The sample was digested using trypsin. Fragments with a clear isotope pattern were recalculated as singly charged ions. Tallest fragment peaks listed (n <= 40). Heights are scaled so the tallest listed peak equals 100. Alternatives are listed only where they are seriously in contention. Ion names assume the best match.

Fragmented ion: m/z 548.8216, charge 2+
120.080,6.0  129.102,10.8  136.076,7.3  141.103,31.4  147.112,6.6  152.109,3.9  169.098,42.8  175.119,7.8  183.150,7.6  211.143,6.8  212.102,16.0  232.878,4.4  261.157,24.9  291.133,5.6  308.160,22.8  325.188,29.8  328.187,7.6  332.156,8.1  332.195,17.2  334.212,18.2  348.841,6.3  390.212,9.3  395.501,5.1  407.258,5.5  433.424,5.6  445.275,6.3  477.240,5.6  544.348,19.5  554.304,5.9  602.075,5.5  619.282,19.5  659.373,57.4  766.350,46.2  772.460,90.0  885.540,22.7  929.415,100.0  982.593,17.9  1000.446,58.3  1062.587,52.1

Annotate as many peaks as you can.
{"772.460": "y7", "659.373": "y6", "325.188": "b3", "261.157": "y2", "308.160": "b3-NH3", "885.540": "y8", "544.348": "y5", "982.593": "y9", "332.195": "y3", "212.102": "b2", "129.102": "y1-H2O", "183.150": "int PI-CO", "328.187": "int LDV", "211.143": "int PI", "147.112": "y1", "445.275": "y4"}

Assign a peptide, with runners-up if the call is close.
NPILDVLANK
Reliability: very high
Other possibilities: none in contention

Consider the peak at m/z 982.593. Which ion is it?
The peak at m/z 982.593 is assigned to y9, which represents the last 9 residues (PILDVLANK), charge 1+.